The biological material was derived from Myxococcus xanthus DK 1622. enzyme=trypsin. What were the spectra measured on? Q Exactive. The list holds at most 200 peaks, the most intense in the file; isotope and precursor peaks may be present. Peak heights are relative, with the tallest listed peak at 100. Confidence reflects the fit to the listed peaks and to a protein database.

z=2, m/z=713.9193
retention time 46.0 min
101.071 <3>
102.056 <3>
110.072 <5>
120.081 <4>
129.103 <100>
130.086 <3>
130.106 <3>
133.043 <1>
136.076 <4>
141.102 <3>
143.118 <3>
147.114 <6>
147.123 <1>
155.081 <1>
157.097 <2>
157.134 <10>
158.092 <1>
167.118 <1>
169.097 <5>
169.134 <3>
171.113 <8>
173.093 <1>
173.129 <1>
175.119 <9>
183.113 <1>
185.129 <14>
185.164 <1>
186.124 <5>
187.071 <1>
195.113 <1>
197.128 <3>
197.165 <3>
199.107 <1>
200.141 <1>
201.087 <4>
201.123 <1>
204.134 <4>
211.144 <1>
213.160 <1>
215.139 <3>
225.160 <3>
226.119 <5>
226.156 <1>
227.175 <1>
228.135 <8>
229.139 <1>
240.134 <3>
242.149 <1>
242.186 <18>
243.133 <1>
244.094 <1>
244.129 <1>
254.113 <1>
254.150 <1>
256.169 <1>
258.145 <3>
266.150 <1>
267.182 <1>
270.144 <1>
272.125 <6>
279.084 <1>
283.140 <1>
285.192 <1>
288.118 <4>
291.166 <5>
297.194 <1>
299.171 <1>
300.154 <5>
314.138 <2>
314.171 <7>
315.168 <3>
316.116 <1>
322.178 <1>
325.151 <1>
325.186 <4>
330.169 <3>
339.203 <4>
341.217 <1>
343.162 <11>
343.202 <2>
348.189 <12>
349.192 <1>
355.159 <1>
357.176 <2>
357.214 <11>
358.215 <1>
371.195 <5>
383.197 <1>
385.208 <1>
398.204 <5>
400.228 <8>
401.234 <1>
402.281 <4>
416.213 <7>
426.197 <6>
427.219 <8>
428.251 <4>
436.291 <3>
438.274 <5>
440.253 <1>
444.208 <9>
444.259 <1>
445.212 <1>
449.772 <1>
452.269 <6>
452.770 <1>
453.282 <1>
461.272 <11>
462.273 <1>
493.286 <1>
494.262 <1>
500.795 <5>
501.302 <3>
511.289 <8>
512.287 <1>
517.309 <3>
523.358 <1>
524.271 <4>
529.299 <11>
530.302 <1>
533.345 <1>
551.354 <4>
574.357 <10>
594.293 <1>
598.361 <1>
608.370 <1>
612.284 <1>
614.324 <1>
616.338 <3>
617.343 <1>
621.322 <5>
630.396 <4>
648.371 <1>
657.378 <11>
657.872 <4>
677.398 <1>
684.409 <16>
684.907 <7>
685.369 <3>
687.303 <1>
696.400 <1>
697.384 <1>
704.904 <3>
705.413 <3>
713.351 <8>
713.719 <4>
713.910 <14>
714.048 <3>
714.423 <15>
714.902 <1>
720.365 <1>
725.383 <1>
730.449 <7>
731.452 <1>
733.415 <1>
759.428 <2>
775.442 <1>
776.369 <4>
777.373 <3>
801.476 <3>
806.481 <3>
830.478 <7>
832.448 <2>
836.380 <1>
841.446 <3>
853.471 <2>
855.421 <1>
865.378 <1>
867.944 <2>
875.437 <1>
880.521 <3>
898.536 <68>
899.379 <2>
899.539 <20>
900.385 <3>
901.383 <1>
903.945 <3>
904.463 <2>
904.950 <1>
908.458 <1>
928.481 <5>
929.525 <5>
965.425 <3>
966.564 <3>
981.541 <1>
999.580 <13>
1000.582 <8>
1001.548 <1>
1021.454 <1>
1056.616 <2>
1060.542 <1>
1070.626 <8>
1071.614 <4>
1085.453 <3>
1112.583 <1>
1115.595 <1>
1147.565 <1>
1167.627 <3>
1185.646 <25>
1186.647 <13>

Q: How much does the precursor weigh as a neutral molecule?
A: By the relation M = (m/z − 1.00728) × 2, M is 1425.824 Da.

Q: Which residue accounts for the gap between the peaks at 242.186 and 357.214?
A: The difference is 115.028, which corresponds to aspartate (D), residue mass 115.027.

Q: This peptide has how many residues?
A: 15 residues in total.

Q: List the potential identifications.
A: LKDATPAGVLLGSGK
Posterior probability: 99%

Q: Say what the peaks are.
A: 129.10 (y1-H2O), 130.09 (y1-NH3), 130.11 (y1-H2O iso1), 147.11 (y1), 186.12 (y2-H2O), 204.13 (y2), 225.16 (b2-NH3), 226.12 (internal-PAG), 228.14 (internal-AGV), 229.14 (internal-AGV iso1), 240.13 (internal-LGS-H2O), 242.19 (b2), 258.15 (internal-LGS), 270.14 (internal-ATP), 288.12 (internal-DAT), 291.17 (y3), 315.17 (internal-KDA), 325.19 (internal-PAGV), 339.20 (b3-H2O), 341.22 (internal-AGVL), 348.19 (y4), 349.19 (y4 iso1), 357.21 (b3), 358.22 (b3 iso1), 416.21 (internal-KDAT), 428.25 (b4), 438.27 (internal-PAGVL), 449.77 (y10++), 461.27 (y5), 462.27 (y5 iso1), 501.30 (a5), 511.29 (b5-H2O), 529.30 (b5), 530.30 (b5 iso1), 551.35 (internal-PAGVLL), 574.36 (y6), 648.37 (y14-H2O++), 657.38 (y14++), 697.38 (b7), 704.90 (precursor-H2O++), 730.45 (y8), 731.45 (y8 iso1), 801.48 (y9), 853.47 (b9), 880.52 (y10-H2O), 898.54 (y10), 899.54 (y10 iso1), 966.56 (b10), 999.58 (y11), 1000.58 (y11 iso1), 1070.63 (y12), 1167.63 (y13-H2O), 1185.65 (y13), 1186.65 (y13 iso1)
Likely co-fragmented peptide: IAELASGVAVDPQR/2 at m/z 713.39, with 175.12 (y1), 185.13 (b2), 314.17 (b3), 400.23 (y3), 614.32 (y5), 928.48 (y9)